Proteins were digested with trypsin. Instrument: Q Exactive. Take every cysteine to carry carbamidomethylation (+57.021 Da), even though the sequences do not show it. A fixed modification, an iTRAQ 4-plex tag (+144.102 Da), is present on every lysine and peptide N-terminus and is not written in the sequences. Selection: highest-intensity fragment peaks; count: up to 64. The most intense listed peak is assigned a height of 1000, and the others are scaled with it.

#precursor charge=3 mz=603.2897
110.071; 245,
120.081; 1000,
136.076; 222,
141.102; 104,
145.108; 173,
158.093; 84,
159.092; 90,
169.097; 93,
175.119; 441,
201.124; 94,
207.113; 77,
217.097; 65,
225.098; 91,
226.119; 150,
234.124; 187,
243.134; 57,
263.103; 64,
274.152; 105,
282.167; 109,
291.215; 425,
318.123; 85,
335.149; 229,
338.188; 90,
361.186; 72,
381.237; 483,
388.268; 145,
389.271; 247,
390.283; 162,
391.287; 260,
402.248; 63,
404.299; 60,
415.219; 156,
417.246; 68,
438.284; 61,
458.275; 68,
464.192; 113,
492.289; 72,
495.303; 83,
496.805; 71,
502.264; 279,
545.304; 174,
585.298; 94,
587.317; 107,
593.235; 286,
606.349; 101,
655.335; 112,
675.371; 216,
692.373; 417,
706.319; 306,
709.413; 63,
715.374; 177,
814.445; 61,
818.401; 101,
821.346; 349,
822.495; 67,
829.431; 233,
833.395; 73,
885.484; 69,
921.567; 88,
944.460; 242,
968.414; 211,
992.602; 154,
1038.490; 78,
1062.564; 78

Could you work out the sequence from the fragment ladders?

The neutral mass is 1806.847 Da for the 3+ precursor at m/z 603.2897.

The y series goes from the C-terminus, and its starting value is water plus a proton (19.018):
y1 175.119: +156.101 = R
y2 335.149: +160.030 = C(+57.02)
y3 464.192: +129.043 = E
y4 593.235: +129.043 = E
y5 706.319: +113.084 = L/I
y6 821.346: +115.027 = D
y7 968.414: +147.068 = F
Remaining mass between the last y ion and MH+: 839.44 = a gap that this step does not resolve

b ions: N-terminus first, starting mass one proton (1.007):
b1 282.167: +281.160 = H with the terminal +144.10
b2 381.237: +99.070 = V
b? 606.349: +225.112 = a gap consistent with P + Q

From b 606.349, y 968.414 and the neutral mass: 234.10 = a gap consistent with A + Y, or F + S, or H + P

The steps fix HV<gap 225.112><gap 234.10>FDLEECR, where a mass stands for residues that they leave open. Any L could be I.

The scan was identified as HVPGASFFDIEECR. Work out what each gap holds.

The gap of 225.112 is PGA, calculated 225.111.
The gap of 234.10 is SF, calculated 234.100.
Whole peptide: calculated 1806.848 Da, measured 1806.847.

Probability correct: 0.99
Matched peaks:
* 175.119 = y(1)+
* 335.149 = y(2)+
* 464.192 = y(3)+
* 593.235 = y(4)+
* 706.319 = y(5)+
* 821.346 = y(6)+
* 968.414 = y(7)+
* 282.167 = b(1)+
* 381.237 = b(2)+
* 606.349 = b(5)+
* 158.093 = y(1)-NH3+
* 318.123 = y(2)-NH3+
* 675.371 = b(6)-H2O+
* 338.188 = b(6)-H2O++
* 226.119 = internal-PGA
* 243.134 = internal-IE
* 263.103 = internal-FD
* 110.071 = immonium H
* 120.081 = immonium F
* 145.108 = whole tag